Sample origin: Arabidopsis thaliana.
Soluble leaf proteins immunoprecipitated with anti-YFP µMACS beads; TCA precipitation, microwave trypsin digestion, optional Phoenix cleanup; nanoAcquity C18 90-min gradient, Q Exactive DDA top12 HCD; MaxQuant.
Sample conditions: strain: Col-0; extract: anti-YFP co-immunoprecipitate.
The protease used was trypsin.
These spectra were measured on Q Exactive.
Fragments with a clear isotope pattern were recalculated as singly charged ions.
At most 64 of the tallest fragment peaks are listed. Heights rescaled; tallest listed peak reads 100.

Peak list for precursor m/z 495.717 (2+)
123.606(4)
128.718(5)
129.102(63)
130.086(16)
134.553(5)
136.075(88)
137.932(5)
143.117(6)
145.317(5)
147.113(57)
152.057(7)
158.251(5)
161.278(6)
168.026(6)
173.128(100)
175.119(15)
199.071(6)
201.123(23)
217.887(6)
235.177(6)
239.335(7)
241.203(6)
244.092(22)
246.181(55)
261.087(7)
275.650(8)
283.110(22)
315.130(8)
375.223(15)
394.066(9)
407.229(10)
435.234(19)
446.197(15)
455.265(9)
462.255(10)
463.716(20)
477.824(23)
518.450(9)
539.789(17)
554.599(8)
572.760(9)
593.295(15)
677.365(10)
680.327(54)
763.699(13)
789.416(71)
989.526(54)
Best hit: M(ox)YSMSEVK (very strong, 99%)
Modified residues: oxidation on M1; Elemental formula: C41H67N9O15S2; Bonds covered: 6 of 7; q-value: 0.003; Measured neutral mass: 989.419 Da
Peaks accounted for: 129.102 y1-H2O, 130.086 y1-NH3, 136.075 Imm-Y, 147.113 y1, 246.181 y2, 283.110 a2, 375.223 y3, 462.255 y4, 463.716 parent-CH4SO²⁺, 593.295 y5, 680.327 y6